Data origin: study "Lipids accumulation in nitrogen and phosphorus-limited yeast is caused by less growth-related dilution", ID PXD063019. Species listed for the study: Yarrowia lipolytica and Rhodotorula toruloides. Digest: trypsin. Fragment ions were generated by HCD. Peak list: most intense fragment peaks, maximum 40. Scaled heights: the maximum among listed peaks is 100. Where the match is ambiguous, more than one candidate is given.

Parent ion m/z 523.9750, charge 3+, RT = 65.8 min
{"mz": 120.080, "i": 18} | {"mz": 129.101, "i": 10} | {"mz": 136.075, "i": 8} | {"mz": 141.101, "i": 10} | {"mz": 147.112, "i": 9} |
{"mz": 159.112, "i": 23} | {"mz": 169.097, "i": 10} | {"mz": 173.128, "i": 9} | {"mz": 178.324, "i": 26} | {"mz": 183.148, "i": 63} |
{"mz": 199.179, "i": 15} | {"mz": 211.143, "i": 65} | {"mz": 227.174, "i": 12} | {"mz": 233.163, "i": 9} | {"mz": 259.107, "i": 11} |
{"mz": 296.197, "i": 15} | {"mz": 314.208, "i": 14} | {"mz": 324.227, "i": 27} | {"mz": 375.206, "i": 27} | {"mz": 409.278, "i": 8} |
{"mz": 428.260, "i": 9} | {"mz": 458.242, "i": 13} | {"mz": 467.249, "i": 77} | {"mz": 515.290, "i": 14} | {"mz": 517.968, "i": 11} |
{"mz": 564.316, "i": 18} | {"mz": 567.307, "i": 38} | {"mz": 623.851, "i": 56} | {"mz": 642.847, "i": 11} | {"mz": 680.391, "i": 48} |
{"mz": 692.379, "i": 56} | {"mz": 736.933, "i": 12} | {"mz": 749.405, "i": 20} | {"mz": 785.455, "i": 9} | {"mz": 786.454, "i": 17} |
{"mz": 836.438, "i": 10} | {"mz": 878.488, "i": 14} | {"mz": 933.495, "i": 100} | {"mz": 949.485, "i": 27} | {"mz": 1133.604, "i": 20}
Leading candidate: PLILSLPSPHSGPVR [99%]
Modifications: none
Molecular formula: C72H120N20O19
Theoretical neutral mass: 1568.9039 Da
Mass error: -0.4 ppm
Explained intensity: 70%
Observed mass: 1568.903 Da
Cleavage: one end was not made by the enzyme
Peak labels:
{"mz": 120.080, "i": 18} "?" | {"mz": 129.101, "i": 10} "?" | {"mz": 136.075, "i": 8} "?" | {"mz": 141.101, "i": 10} "?" | {"mz": 147.112, "i": 9} "?" |
{"mz": 159.112, "i": 23} "?" | {"mz": 169.097, "i": 10} "?" | {"mz": 173.128, "i": 9} "?" | {"mz": 178.324, "i": 26} "?" | {"mz": 183.148, "i": 63} "a2" |
{"mz": 199.179, "i": 15} "internal LI-CO" | {"mz": 211.143, "i": 65} "b2" | {"mz": 227.174, "i": 12} "internal LI" | {"mz": 233.163, "i": 9} "?" | {"mz": 259.107, "i": 11} "?" |
{"mz": 296.197, "i": 15} "internal ILS-H2O" | {"mz": 314.208, "i": 14} "internal ILS" | {"mz": 324.227, "i": 27} "b3" | {"mz": 375.206, "i": 27} "y7++" | {"mz": 409.278, "i": 8} "?" |
{"mz": 428.260, "i": 9} "y4" | {"mz": 458.242, "i": 13} "y9-H2O++" | {"mz": 467.249, "i": 77} "y9++" | {"mz": 515.290, "i": 14} "y5" | {"mz": 517.968, "i": 11} "precursor-H2O+++" |
{"mz": 564.316, "i": 18} "?" | {"mz": 567.307, "i": 38} "y11++" | {"mz": 623.851, "i": 56} "y12++" | {"mz": 642.847, "i": 11} "?" | {"mz": 680.391, "i": 48} "y13++" |
{"mz": 692.379, "i": 56} "?" | {"mz": 736.933, "i": 12} "y14++" | {"mz": 749.405, "i": 20} "y7" | {"mz": 785.455, "i": 9} "precursor++" | {"mz": 786.454, "i": 17} "?" |
{"mz": 836.438, "i": 10} "y8" | {"mz": 878.488, "i": 14} "?" | {"mz": 933.495, "i": 100} "y9" | {"mz": 949.485, "i": 27} "?" | {"mz": 1133.604, "i": 20} "y11"